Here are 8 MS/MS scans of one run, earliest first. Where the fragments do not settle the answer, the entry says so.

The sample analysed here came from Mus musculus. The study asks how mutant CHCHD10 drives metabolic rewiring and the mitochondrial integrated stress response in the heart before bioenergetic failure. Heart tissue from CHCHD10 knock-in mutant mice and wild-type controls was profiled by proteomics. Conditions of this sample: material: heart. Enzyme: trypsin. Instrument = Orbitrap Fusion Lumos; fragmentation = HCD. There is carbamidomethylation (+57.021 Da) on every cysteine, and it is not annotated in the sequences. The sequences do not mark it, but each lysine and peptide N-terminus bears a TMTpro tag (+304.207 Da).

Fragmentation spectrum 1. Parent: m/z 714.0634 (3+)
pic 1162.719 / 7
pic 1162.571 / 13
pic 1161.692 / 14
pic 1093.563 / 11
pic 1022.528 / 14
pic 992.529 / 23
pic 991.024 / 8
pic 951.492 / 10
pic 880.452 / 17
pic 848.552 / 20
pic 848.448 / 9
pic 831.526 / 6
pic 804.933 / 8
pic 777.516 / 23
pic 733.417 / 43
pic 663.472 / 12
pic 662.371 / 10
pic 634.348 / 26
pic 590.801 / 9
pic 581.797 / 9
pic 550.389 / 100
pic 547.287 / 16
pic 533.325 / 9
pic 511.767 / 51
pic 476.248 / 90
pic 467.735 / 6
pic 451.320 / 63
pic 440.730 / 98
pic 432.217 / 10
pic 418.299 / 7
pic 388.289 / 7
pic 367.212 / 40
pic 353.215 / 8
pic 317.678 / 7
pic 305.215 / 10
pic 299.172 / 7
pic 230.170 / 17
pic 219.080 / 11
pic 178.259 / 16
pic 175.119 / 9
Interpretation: LDEWMPTKENLR (prob. 0.90)
Protein: Large ribosomal subunit protein mL39 (Mrpl39, Q9JKF7)
Observed mass: 2139.168 Da
Peaks accounted for:
pic 1162.719 / 7 "unassigned"
pic 1162.571 / 13 "unassigned"
pic 1161.692 / 14 "y7"
pic 1093.563 / 11 "unassigned"
pic 1022.528 / 14 "unassigned"
pic 992.529 / 23 "unassigned"
pic 991.024 / 8 "unassigned"
pic 951.492 / 10 "unassigned"
pic 880.452 / 17 "unassigned"
pic 848.552 / 20 "unassigned"
pic 848.448 / 9 "b4"
pic 831.526 / 6 "unassigned"
pic 804.933 / 8 "unassigned"
pic 777.516 / 23 "unassigned"
pic 733.417 / 43 "unassigned"
pic 663.472 / 12 "unassigned"
pic 662.371 / 10 "b3"
pic 634.348 / 26 "unassigned"
pic 590.801 / 9 "unassigned"
pic 581.797 / 9 "unassigned"
pic 550.389 / 100 "unassigned"
pic 547.287 / 16 "unassigned"
pic 533.325 / 9 "b2"
pic 511.767 / 51 "unassigned"
pic 476.248 / 90 "unassigned"
pic 467.735 / 6 "unassigned"
pic 451.320 / 63 "unassigned"
pic 440.730 / 98 "unassigned"
pic 432.217 / 10 "unassigned"
pic 418.299 / 7 "b1"
pic 388.289 / 7 "unassigned"
pic 367.212 / 40 "unassigned"
pic 353.215 / 8 "unassigned"
pic 317.678 / 7 "unassigned"
pic 305.215 / 10 "intact tag"
pic 299.172 / 7 "unassigned"
pic 230.170 / 17 "unassigned"
pic 219.080 / 11 "unassigned"
pic 178.259 / 16 "unassigned"
pic 175.119 / 9 "y1"

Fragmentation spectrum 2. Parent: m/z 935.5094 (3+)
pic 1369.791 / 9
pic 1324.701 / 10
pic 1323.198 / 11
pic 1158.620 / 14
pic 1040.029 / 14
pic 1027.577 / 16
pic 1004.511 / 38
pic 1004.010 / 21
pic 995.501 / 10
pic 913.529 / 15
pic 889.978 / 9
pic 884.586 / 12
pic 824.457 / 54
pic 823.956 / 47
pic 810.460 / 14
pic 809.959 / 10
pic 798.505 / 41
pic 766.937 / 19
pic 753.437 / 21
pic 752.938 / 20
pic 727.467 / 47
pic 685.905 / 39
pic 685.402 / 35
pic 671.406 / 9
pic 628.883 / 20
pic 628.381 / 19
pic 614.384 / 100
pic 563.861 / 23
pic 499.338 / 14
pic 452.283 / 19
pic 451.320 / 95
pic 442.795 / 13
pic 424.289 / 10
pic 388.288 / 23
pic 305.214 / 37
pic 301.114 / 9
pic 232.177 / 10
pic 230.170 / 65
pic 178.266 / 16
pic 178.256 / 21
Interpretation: FKLEENYNMNDALYK (prob. 0.99)
Observed mass: 2803.506 Da
Peaks accounted for:
pic 1369.791 / 9 "b6"
pic 1324.701 / 10 "unassigned"
pic 1323.198 / 11 "unassigned"
pic 1158.620 / 14 "y7"
pic 1040.029 / 14 "unassigned"
pic 1027.577 / 16 "y6"
pic 1004.511 / 38 "b11++ 13C"
pic 1004.010 / 21 "b11++"
pic 995.501 / 10 "b11-NH3++"
pic 913.529 / 15 "y5"
pic 889.978 / 9 "unassigned"
pic 884.586 / 12 "b2"
pic 824.457 / 54 "b8++ 13C"
pic 823.956 / 47 "b8++"
pic 810.460 / 14 "unassigned"
pic 809.959 / 10 "unassigned"
pic 798.505 / 41 "y4"
pic 766.937 / 19 "b7++"
pic 753.437 / 21 "unassigned"
pic 752.938 / 20 "unassigned"
pic 727.467 / 47 "y3"
pic 685.905 / 39 "b6++ 13C"
pic 685.402 / 35 "b6++"
pic 671.406 / 9 "unassigned"
pic 628.883 / 20 "b5++ 13C"
pic 628.381 / 19 "b5++"
pic 614.384 / 100 "y2"
pic 563.861 / 23 "b4++"
pic 499.338 / 14 "b3++"
pic 452.283 / 19 "b1"
pic 451.320 / 95 "y1"
pic 442.795 / 13 "b2++"
pic 424.289 / 10 "a1"
pic 388.288 / 23 "unassigned"
pic 305.214 / 37 "intact tag"
pic 301.114 / 9 "int NDA"
pic 232.177 / 10 "unassigned"
pic 230.170 / 65 "unassigned"
pic 178.266 / 16 "unassigned"
pic 178.256 / 21 "unassigned"

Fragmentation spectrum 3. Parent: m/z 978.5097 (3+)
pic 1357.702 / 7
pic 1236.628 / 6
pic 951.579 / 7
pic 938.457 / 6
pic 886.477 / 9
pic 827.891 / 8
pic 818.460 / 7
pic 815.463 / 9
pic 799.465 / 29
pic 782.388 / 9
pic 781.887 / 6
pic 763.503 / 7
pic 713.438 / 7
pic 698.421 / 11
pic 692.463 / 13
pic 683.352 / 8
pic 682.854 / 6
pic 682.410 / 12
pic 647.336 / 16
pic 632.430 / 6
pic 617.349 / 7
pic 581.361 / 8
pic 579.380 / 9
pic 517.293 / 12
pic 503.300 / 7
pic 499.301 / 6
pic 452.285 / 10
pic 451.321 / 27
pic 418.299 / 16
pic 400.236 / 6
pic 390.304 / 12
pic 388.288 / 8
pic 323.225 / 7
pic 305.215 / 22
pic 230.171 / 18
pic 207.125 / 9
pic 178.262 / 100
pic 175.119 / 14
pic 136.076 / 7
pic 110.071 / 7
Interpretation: FVFTPHMEAECLSESTALQK (prob. 0.99)
Protein: Fatty acid synthase (Fasn, P19096)
Observed mass: 2932.507 Da
Peaks accounted for:
pic 1357.702 / 7 "unassigned"
pic 1236.628 / 6 "unassigned"
pic 951.579 / 7 "y6"
pic 938.457 / 6 "unassigned"
pic 886.477 / 9 "unassigned"
pic 827.891 / 8 "unassigned"
pic 818.460 / 7 "unassigned"
pic 815.463 / 9 "unassigned"
pic 799.465 / 29 "b4"
pic 782.388 / 9 "unassigned"
pic 781.887 / 6 "unassigned"
pic 763.503 / 7 "y4"
pic 713.438 / 7 "unassigned"
pic 698.421 / 11 "b3"
pic 692.463 / 13 "y3"
pic 683.352 / 8 "b9++ 13C"
pic 682.854 / 6 "b9++"
pic 682.410 / 12 "unassigned"
pic 647.336 / 16 "b8++"
pic 632.430 / 6 "unassigned"
pic 617.349 / 7 "unassigned"
pic 581.361 / 8 "unassigned"
pic 579.380 / 9 "y2"
pic 517.293 / 12 "b6++"
pic 503.300 / 7 "unassigned"
pic 499.301 / 6 "unassigned"
pic 452.285 / 10 "b1"
pic 451.321 / 27 "y1"
pic 418.299 / 16 "unassigned"
pic 400.236 / 6 "unassigned"
pic 390.304 / 12 "unassigned"
pic 388.288 / 8 "unassigned"
pic 323.225 / 7 "unassigned"
pic 305.215 / 22 "intact tag"
pic 230.171 / 18 "unassigned"
pic 207.125 / 9 "unassigned"
pic 178.262 / 100 "unassigned"
pic 175.119 / 14 "unassigned"
pic 136.076 / 7 "unassigned"
pic 110.071 / 7 "immonium H"

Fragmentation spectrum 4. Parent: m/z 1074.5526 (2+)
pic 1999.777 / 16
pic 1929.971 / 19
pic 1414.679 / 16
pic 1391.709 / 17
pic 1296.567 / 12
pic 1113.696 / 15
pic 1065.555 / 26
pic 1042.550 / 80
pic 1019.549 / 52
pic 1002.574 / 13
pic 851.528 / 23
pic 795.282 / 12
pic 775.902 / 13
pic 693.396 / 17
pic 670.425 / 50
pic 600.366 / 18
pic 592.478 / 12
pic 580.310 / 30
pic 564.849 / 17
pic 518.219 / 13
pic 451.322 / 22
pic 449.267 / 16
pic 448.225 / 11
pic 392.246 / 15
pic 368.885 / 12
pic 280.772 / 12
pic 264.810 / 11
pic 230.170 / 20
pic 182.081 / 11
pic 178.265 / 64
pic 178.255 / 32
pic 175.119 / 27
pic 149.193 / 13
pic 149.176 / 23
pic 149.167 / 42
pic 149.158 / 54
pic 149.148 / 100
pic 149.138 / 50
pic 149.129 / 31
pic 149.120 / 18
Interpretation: SGMISGLDFSDVM(ox)VTIR (prob. 0.90)
Protein: Electrogenic aspartate/glutamate antiporter SLC25A12, mitochondrial (Slc25a12, Q8BH59)
Observed mass: 2147.091 Da
Peaks accounted for:
pic 1999.777 / 16 "unassigned"
pic 1929.971 / 19 "unassigned"
pic 1414.679 / 16 "b11"
pic 1391.709 / 17 "y13-CH4SO"
pic 1296.567 / 12 "unassigned"
pic 1113.696 / 15 "unassigned"
pic 1065.555 / 26 "b8"
pic 1042.550 / 80 "p-CH4SO++"
pic 1019.549 / 52 "y9-CH4SO"
pic 1002.574 / 13 "unassigned"
pic 851.528 / 23 "unassigned"
pic 795.282 / 12 "unassigned"
pic 775.902 / 13 "y14-H2O++"
pic 693.396 / 17 "b4"
pic 670.425 / 50 "y6-CH4SO"
pic 600.366 / 18 "unassigned"
pic 592.478 / 12 "unassigned"
pic 580.310 / 30 "b3"
pic 564.849 / 17 "unassigned"
pic 518.219 / 13 "unassigned"
pic 451.322 / 22 "unassigned"
pic 449.267 / 16 "b2"
pic 448.225 / 11 "unassigned"
pic 392.246 / 15 "b1"
pic 368.885 / 12 "unassigned"
pic 280.772 / 12 "unassigned"
pic 264.810 / 11 "unassigned"
pic 230.170 / 20 "unassigned"
pic 182.081 / 11 "unassigned"
pic 178.265 / 64 "unassigned"
pic 178.255 / 32 "unassigned"
pic 175.119 / 27 "y1"
pic 149.193 / 13 "unassigned"
pic 149.176 / 23 "unassigned"
pic 149.167 / 42 "unassigned"
pic 149.158 / 54 "unassigned"
pic 149.148 / 100 "unassigned"
pic 149.138 / 50 "unassigned"
pic 149.129 / 31 "unassigned"
pic 149.120 / 18 "unassigned"

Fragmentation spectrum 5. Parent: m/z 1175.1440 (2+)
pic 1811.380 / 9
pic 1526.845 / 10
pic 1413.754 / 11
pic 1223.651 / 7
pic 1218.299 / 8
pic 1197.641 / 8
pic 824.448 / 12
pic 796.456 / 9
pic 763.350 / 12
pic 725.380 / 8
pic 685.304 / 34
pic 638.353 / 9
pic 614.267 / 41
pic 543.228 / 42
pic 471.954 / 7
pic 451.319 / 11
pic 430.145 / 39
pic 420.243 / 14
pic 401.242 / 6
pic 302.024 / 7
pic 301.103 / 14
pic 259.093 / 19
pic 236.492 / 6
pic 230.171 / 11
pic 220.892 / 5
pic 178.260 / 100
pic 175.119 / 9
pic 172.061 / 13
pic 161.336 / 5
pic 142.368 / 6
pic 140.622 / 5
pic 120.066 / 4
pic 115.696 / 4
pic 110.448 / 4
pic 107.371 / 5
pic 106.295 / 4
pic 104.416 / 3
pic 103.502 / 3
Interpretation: DFASVLTNASPQAVNLLER (prob. 0.90)
Protein: Mitogen-activated protein kinase 12 (Mapk12, O08911)
Observed mass: 2348.273 Da
Peaks accounted for:
pic 1811.380 / 9 "unassigned"
pic 1526.845 / 10 "unassigned"
pic 1413.754 / 11 "unassigned"
pic 1223.651 / 7 "b9"
pic 1218.299 / 8 "unassigned"
pic 1197.641 / 8 "y11"
pic 824.448 / 12 "b5"
pic 796.456 / 9 "y7-H2O"
pic 763.350 / 12 "unassigned"
pic 725.380 / 8 "b4"
pic 685.304 / 34 "unassigned"
pic 638.353 / 9 "b3"
pic 614.267 / 41 "unassigned"
pic 543.228 / 42 "unassigned"
pic 471.954 / 7 "unassigned"
pic 451.319 / 11 "unassigned"
pic 430.145 / 39 "unassigned"
pic 420.243 / 14 "b1"
pic 401.242 / 6 "unassigned"
pic 302.024 / 7 "unassigned"
pic 301.103 / 14 "unassigned"
pic 259.093 / 19 "unassigned"
pic 236.492 / 6 "unassigned"
pic 230.171 / 11 "unassigned"
pic 220.892 / 5 "unassigned"
pic 178.260 / 100 "unassigned"
pic 175.119 / 9 "y1"
pic 172.061 / 13 "unassigned"
pic 161.336 / 5 "unassigned"
pic 142.368 / 6 "unassigned"
pic 140.622 / 5 "unassigned"
pic 120.066 / 4 "unassigned"
pic 115.696 / 4 "unassigned"
pic 110.448 / 4 "unassigned"
pic 107.371 / 5 "unassigned"
pic 106.295 / 4 "unassigned"
pic 104.416 / 3 "unassigned"
pic 103.502 / 3 "unassigned"

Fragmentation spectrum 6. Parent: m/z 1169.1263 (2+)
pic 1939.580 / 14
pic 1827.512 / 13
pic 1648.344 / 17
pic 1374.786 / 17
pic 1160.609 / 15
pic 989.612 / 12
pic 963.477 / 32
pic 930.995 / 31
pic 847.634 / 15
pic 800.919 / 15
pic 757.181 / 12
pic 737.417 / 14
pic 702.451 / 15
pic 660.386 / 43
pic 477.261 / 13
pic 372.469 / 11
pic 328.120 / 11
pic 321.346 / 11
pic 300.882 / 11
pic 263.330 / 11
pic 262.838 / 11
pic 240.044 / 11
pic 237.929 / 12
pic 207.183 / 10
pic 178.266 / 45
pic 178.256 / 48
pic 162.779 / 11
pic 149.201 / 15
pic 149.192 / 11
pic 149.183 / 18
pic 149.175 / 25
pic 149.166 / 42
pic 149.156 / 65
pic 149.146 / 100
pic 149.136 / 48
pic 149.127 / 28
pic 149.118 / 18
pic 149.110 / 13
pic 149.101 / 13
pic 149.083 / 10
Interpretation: GDFIPGLRVDGMDILCVR (prob. 0.60)
Observed mass: 2336.238 Da
Peaks accounted for:
pic 1939.580 / 14 "unassigned"
pic 1827.512 / 13 "unassigned"
pic 1648.344 / 17 "unassigned"
pic 1374.786 / 17 "b10"
pic 1160.609 / 15 "p-NH3++"
pic 989.612 / 12 "unassigned"
pic 963.477 / 32 "y8"
pic 930.995 / 31 "y16++"
pic 847.634 / 15 "unassigned"
pic 800.919 / 15 "y14++"
pic 757.181 / 12 "unassigned"
pic 737.417 / 14 "b4"
pic 702.451 / 15 "unassigned"
pic 660.386 / 43 "y5"
pic 477.261 / 13 "b2"
pic 372.469 / 11 "unassigned"
pic 328.120 / 11 "unassigned"
pic 321.346 / 11 "unassigned"
pic 300.882 / 11 "unassigned"
pic 263.330 / 11 "unassigned"
pic 262.838 / 11 "unassigned"
pic 240.044 / 11 "unassigned"
pic 237.929 / 12 "unassigned"
pic 207.183 / 10 "unassigned"
pic 178.266 / 45 "unassigned"
pic 178.256 / 48 "unassigned"
pic 162.779 / 11 "unassigned"
pic 149.201 / 15 "unassigned"
pic 149.192 / 11 "unassigned"
pic 149.183 / 18 "unassigned"
pic 149.175 / 25 "unassigned"
pic 149.166 / 42 "unassigned"
pic 149.156 / 65 "unassigned"
pic 149.146 / 100 "unassigned"
pic 149.136 / 48 "unassigned"
pic 149.127 / 28 "unassigned"
pic 149.118 / 18 "unassigned"
pic 149.110 / 13 "unassigned"
pic 149.101 / 13 "unassigned"
pic 149.083 / 10 "unassigned"

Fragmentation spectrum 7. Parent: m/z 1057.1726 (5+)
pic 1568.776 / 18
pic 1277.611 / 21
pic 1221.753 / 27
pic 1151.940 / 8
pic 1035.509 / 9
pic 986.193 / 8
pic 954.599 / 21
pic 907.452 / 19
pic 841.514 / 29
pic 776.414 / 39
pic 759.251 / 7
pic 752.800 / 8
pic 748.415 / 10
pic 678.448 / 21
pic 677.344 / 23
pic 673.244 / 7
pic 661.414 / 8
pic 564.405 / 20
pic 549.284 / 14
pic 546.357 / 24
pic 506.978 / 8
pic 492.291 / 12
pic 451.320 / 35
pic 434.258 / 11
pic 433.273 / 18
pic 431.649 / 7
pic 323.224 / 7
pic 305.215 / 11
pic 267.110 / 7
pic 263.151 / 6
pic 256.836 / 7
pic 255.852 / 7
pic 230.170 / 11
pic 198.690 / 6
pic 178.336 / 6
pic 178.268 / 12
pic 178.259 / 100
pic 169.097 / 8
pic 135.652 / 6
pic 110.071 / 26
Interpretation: EDQVMQQNPPKFDKIEDM(ox)AM(ox)LTFLHEPAVLYNLK (prob. 0.90)
Observed mass: 5280.827 Da
Peaks accounted for:
pic 1568.776 / 18 "unassigned"
pic 1277.611 / 21 "b8"
pic 1221.753 / 27 "y8"
pic 1151.940 / 8 "unassigned"
pic 1035.509 / 9 "b6"
pic 986.193 / 8 "unassigned"
pic 954.599 / 21 "y5"
pic 907.452 / 19 "b5"
pic 841.514 / 29 "y4"
pic 776.414 / 39 "b4"
pic 759.251 / 7 "unassigned"
pic 752.800 / 8 "unassigned"
pic 748.415 / 10 "a4"
pic 678.448 / 21 "y3"
pic 677.344 / 23 "b3"
pic 673.244 / 7 "unassigned"
pic 661.414 / 8 "y3-NH3"
pic 564.405 / 20 "y2"
pic 549.284 / 14 "b2"
pic 546.357 / 24 "unassigned"
pic 506.978 / 8 "unassigned"
pic 492.291 / 12 "unassigned"
pic 451.320 / 35 "y1"
pic 434.258 / 11 "b1"
pic 433.273 / 18 "unassigned"
pic 431.649 / 7 "unassigned"
pic 323.224 / 7 "unassigned"
pic 305.215 / 11 "intact tag"
pic 267.110 / 7 "int HE"
pic 263.151 / 6 "unassigned"
pic 256.836 / 7 "unassigned"
pic 255.852 / 7 "unassigned"
pic 230.170 / 11 "unassigned"
pic 198.690 / 6 "unassigned"
pic 178.336 / 6 "unassigned"
pic 178.268 / 12 "unassigned"
pic 178.259 / 100 "unassigned"
pic 169.097 / 8 "int PA"
pic 135.652 / 6 "unassigned"
pic 110.071 / 26 "immonium H"

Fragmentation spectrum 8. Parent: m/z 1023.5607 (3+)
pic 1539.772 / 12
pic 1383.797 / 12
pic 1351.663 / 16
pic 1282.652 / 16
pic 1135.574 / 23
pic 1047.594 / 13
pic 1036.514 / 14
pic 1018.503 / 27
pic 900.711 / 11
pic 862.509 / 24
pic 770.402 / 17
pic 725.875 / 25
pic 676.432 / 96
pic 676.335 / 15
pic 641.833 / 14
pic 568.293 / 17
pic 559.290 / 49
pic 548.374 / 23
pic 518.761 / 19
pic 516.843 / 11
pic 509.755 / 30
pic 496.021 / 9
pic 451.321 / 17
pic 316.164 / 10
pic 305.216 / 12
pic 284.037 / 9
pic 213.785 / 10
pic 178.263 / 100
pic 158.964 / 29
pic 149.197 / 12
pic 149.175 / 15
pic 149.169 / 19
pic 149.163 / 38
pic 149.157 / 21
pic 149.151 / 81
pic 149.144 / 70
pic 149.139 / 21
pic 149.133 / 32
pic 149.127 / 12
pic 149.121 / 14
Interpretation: GEVTDETVFSVALAQAVGQWPGAK (prob. 0.90)
Protein: GH3 domain-containing protein (Ghdc, Q99J23)
Observed mass: 3067.660 Da
Peaks accounted for:
pic 1539.772 / 12 "b12"
pic 1383.797 / 12 "unassigned"
pic 1351.663 / 16 "b10-H2O"
pic 1282.652 / 16 "b9"
pic 1135.574 / 23 "b8"
pic 1047.594 / 13 "y7"
pic 1036.514 / 14 "b7"
pic 1018.503 / 27 "b7-H2O"
pic 900.711 / 11 "unassigned"
pic 862.509 / 24 "y5"
pic 770.402 / 17 "unassigned"
pic 725.875 / 25 "unassigned"
pic 676.432 / 96 "y4"
pic 676.335 / 15 "unassigned"
pic 641.833 / 14 "unassigned"
pic 568.293 / 17 "unassigned"
pic 559.290 / 49 "unassigned"
pic 548.374 / 23 "unassigned"
pic 518.761 / 19 "unassigned"
pic 516.843 / 11 "unassigned"
pic 509.755 / 30 "unassigned"
pic 496.021 / 9 "unassigned"
pic 451.321 / 17 "y1"
pic 316.164 / 10 "unassigned"
pic 305.216 / 12 "intact tag"
pic 284.037 / 9 "unassigned"
pic 213.785 / 10 "unassigned"
pic 178.263 / 100 "unassigned"
pic 158.964 / 29 "unassigned"
pic 149.197 / 12 "unassigned"
pic 149.175 / 15 "unassigned"
pic 149.169 / 19 "unassigned"
pic 149.163 / 38 "unassigned"
pic 149.157 / 21 "unassigned"
pic 149.151 / 81 "unassigned"
pic 149.144 / 70 "unassigned"
pic 149.139 / 21 "unassigned"
pic 149.133 / 32 "unassigned"
pic 149.127 / 12 "unassigned"
pic 149.121 / 14 "unassigned"